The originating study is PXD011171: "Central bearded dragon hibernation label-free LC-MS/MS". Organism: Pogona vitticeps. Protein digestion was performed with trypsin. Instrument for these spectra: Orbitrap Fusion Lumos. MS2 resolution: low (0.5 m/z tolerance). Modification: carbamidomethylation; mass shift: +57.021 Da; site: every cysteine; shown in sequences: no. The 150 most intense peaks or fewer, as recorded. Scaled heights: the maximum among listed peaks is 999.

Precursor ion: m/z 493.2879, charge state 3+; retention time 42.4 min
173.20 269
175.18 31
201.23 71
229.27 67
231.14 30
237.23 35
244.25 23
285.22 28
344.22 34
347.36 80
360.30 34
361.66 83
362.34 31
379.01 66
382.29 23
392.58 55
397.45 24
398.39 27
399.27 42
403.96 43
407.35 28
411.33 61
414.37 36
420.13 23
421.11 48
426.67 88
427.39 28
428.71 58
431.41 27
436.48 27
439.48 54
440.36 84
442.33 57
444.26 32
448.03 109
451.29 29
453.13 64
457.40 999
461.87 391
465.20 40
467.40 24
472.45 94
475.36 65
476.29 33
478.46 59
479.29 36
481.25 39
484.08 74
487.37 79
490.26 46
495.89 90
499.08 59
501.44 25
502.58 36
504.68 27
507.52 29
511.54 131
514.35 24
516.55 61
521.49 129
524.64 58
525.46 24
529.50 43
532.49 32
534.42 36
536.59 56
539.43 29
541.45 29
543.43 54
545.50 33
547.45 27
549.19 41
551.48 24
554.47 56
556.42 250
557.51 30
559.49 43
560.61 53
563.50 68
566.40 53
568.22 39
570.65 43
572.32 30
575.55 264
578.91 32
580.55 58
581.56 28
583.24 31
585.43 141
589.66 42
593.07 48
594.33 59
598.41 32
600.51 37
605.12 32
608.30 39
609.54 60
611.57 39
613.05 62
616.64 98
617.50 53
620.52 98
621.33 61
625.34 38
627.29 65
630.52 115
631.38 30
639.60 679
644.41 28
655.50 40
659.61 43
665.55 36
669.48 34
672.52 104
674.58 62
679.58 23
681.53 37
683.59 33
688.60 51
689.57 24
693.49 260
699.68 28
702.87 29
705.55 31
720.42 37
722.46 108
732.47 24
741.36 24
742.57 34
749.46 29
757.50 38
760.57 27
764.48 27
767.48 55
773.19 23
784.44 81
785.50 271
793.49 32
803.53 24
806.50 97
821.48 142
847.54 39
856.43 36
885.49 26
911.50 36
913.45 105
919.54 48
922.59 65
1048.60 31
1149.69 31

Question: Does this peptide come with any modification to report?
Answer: Negative.

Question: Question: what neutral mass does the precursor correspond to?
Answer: Mass (neutral) 1476.842 Da, computed as (m/z − 1.00728) × 3.

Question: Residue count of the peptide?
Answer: Residue count: 13.

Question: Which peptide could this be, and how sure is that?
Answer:
#1 TVKTEILHVPGQR (99%)

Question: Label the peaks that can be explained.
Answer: 457.40 y4; 639.60 y11 2+; 461.87 b8 2+; 785.50 b7; 173.20 a2; 575.55 y10 2+; 693.49 y6; 556.42 y5; 511.54 b9 2+; 630.52 y11-H2O 2+; 672.52 b6; 806.50 y7; 426.67 y11 3+; 440.36 y4-NH3; 201.23 b2; 922.59 b8; 559.49 b5; 360.30 y3; 175.18 y1; 1149.69 y10; 557.51 y5 iso1

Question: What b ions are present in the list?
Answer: b2, b5, b6, b7, b8 and b9.